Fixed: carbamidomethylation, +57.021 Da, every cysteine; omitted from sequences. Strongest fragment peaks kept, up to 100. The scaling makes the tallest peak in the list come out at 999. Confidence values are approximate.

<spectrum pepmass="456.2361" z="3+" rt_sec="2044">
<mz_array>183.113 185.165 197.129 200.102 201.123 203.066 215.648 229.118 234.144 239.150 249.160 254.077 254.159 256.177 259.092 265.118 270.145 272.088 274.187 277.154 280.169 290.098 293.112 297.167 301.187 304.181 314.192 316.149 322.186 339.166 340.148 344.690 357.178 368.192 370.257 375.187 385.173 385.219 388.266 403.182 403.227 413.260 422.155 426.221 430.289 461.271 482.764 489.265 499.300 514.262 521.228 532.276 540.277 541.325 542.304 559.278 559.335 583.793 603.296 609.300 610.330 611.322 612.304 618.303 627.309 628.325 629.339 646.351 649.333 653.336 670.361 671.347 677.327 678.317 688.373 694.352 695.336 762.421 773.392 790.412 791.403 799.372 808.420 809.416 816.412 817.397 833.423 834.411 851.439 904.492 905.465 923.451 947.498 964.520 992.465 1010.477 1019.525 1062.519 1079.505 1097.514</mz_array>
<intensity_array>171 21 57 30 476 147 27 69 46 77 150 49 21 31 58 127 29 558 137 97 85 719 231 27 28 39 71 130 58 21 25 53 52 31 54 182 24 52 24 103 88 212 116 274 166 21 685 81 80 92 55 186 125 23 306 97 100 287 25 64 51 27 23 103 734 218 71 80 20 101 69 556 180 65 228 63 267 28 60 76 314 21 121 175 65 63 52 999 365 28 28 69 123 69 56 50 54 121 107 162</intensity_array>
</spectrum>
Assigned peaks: 430.289 [y3], 215.648 [y3 2+], 559.335 [y4], 280.169 [y4 2+], 688.373 [y5], 344.690 [y5 2+], 851.439 [y6], 426.221 [y6 2+], 964.520 [y7], 482.764 [y7 2+], 540.277 [y8 2+], 583.793 [y9 2+], 627.309 [y10 2+], 201.123 [b2], 403.182 [b4], 314.192 [y2-NH3], 413.260 [y3-NH3], 541.325 [y4-H2O], 542.304 [y4-NH3], 670.361 [y5-H2O], 671.347 [y5-NH3], 833.423 [y6-H2O], 834.411 [y6-NH3], 947.498 [y7-NH3], 1062.519 [y8-NH3], 618.303 [y10-H2O 2+], 183.113 [b2-H2O], 270.145 [b3-H2O], 385.173 [b4-H2O], 375.187 [a4], 203.066 [int SD], 229.118 [int DI], 249.160 [int IY-CO], 256.177 [int VR], 259.092 [int EE], 265.118 [int YE-CO], 272.088 [int SSD-H2O], 277.154 [int IY], 290.098 [int SSD], 293.112 [int YE], 316.149 [int SDI], 385.219 [int EVR], 422.155 [int YEE], 514.262 [int EEVR], 521.228 [int DIYE]
Ranked matches:
- ISSDIYEEVRR (confidence 0.99)
Modified residues: none
Formula: C58H95N17O21
Calculated monoisotopic mass: 1365.6888 Da
Precursor mass error: -1.7 ppm
Matched intensity: 70%
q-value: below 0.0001
Source protein: Histone H4 (LMXM_25_2450, E9ASB9)
Residues: 45-55
Observed mass: 1365.686 Da
Order taken from the database: V9-R11

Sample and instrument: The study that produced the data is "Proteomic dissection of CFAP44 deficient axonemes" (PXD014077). Sample origin: Leishmania mexicana MHOM/GT/2001/U1103. Promastigotes extracted with 1% octylglucoside, then 1M NaCl; flagellar skeletons purified by sucrose gradient centrifugation; FASP tryptic digestion; LC-MS/MS on Q Exactive; label-free quantitation (SINQ). Digest: trypsin. Fragmentation by HCD; spectra measured on Q Exactive.